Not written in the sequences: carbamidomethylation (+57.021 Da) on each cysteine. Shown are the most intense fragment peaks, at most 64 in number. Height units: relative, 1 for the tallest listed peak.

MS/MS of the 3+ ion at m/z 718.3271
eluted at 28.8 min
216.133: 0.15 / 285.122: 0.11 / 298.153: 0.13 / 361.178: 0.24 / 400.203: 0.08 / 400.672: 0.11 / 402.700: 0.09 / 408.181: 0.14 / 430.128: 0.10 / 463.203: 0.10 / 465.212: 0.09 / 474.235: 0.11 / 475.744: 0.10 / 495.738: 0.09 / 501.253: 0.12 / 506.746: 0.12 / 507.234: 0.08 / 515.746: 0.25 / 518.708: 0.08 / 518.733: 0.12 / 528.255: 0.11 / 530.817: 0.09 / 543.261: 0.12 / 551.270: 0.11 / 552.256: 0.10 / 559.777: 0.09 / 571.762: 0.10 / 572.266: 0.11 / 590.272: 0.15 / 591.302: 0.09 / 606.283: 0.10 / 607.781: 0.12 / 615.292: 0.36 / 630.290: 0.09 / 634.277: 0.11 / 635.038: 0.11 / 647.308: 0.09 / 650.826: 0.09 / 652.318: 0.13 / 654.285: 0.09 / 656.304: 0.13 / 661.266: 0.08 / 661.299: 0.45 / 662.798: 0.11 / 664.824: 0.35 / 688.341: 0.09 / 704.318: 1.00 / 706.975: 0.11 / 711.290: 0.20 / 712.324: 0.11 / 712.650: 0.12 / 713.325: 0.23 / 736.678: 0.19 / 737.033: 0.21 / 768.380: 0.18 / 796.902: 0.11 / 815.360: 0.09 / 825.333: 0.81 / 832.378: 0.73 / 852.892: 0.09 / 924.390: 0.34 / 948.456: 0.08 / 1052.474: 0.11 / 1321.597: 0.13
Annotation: b7-NH3++ 408.181; b8++ 465.212; b9-H2O++ 506.746; b9-NH3++ 507.234; b9++ 515.746; b10++ 551.270; b11-H2O++ 606.283; b11++ 615.292; b12-NH3++ 656.304; y11++ 661.299; b12++ 664.824; b6 704.318; y5 711.290; p-H2O+++ 712.324; p-NH3+++ 712.650; b13-NH3++ 713.325; b7-CH4SO 768.380; b7-NH3 815.360; y6 825.333; b7 832.378; b15++ 852.892; y7 924.390; y8 1052.474; y11 1321.597
Hits:
* KM[Oxidation]GWNAQPTAQVNFDNCR	98%
Molecular formula: C90H137N29O29S2 | Calculated mass: 2151.9578 Da | Error: +0.8 ppm | Matched intensity: 58% | Cleavages seen: 9 of 17 | Source protein: Acyl-CoA dehydrogenase, short-chain specific (CCNA_01412, A0A0H3C6G8) | Taxon: Caulobacter vibrioides | Precursor neutral mass: 2151.959 Da

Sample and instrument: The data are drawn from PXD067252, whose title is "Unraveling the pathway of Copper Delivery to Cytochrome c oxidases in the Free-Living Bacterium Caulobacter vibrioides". The sample was sourced from Caulobacter vibrioides NA1000. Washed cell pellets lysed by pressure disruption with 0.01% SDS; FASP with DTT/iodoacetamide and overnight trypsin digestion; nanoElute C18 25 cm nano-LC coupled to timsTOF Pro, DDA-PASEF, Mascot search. Experimental condition: strain: NA1000; material: whole cells. Protease used: trypsin. Acquisition was done on timsTOF Pro.